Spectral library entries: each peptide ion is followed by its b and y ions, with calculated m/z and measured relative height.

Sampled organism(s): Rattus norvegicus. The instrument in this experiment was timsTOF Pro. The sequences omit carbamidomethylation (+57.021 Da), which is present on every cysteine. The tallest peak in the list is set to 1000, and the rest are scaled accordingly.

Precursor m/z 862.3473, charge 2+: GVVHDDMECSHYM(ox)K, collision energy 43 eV
393.224=282 "b4"
457.212=769 "y3"
508.251=1000 "b5"
594.270=897 "y4"
623.278=910 "b6"
754.319=115 "b7"
841.333=308 "y6"
1101.416=115 "y8"
1130.424=154 "b10"
1331.470=436 "y10"

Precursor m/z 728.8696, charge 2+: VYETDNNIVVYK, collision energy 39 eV
310.176=689 "y2"
409.245=417 "y3"
508.313=1000 "y4"
621.397=631 "y5"
735.440=233 "y6"
836.342=602 "b7"
849.483=476 "y7"
949.426=417 "b8"
964.510=340 "y8"
1048.495=97 "b9"
1065.557=602 "y9"
1194.600=854 "y10"
1357.663=175 "y11"

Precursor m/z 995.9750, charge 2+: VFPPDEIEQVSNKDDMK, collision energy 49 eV
344.197=542 "b3"
508.207=542 "y4"
636.302=708 "y5"
685.319=500 "b6"
798.403=750 "b7"
837.377=1000 "y7"
1647.753=1000 "y14"